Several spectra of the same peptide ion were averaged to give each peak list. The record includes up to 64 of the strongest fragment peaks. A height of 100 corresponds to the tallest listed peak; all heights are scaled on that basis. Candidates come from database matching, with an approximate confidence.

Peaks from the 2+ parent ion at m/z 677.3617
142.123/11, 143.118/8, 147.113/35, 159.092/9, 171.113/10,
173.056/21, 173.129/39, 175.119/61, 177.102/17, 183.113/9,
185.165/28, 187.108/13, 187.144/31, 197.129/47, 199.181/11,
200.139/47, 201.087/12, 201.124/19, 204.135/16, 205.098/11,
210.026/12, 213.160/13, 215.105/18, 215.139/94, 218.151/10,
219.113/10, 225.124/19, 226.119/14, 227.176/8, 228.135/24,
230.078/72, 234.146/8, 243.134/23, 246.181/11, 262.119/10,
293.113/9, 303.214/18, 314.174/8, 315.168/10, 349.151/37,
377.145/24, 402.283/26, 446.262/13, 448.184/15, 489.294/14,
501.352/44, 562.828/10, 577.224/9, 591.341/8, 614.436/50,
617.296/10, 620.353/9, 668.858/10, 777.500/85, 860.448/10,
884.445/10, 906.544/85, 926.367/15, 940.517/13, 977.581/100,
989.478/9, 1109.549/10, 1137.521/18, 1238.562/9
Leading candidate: DGGFAEYIVVKR - 99%
Intensity explained: 53%
From protein: Galactitol 1-phosphate 5-dehydrogenase (gatD, P0A9S3)
Marked peaks:
142.123/11 = unknown, 143.118/8 = unknown, 147.113/35 = unknown, 159.092/9 = unknown, 171.113/10 = unknown,
173.056/21 = b2, 173.129/39 = unknown, 175.119/61 = y1, 177.102/17 = int GF-CO, 183.113/9 = unknown,
185.165/28 = int IV-CO, 187.108/13 = unknown, 187.144/31 = unknown, 197.129/47 = unknown, 199.181/11 = unknown,
200.139/47 = unknown, 201.087/12 = int AE, 201.124/19 = unknown, 204.135/16 = unknown, 205.098/11 = int GF,
210.026/12 = unknown, 213.160/13 = int IV, 215.105/18 = unknown, 215.139/94 = unknown, 218.151/10 = unknown,
219.113/10 = int FA, 225.124/19 = unknown, 226.119/14 = unknown, 227.176/8 = unknown, 228.135/24 = unknown,
230.078/72 = b3, 234.146/8 = unknown, 243.134/23 = unknown, 246.181/11 = unknown, 262.119/10 = int GGF,
293.113/9 = int EY, 303.214/18 = y2, 314.174/8 = unknown, 315.168/10 = unknown, 349.151/37 = a4,
377.145/24 = b4, 402.283/26 = y3, 446.262/13 = unknown, 448.184/15 = b5, 489.294/14 = y8++,
501.352/44 = y4, 562.828/10 = y9++, 577.224/9 = b6, 591.341/8 = y10++, 614.436/50 = y5,
617.296/10 = unknown, 620.353/9 = unknown, 668.858/10 = unknown, 777.500/85 = y6, 860.448/10 = unknown,
884.445/10 = unknown, 906.544/85 = y7, 926.367/15 = unknown, 940.517/13 = unknown, 977.581/100 = y8,
989.478/9 = unknown, 1109.549/10 = unknown, 1137.521/18 = unknown, 1238.562/9 = unknown

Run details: The biological material was derived from Escherichia coli. Peptides were fragmented with HCD.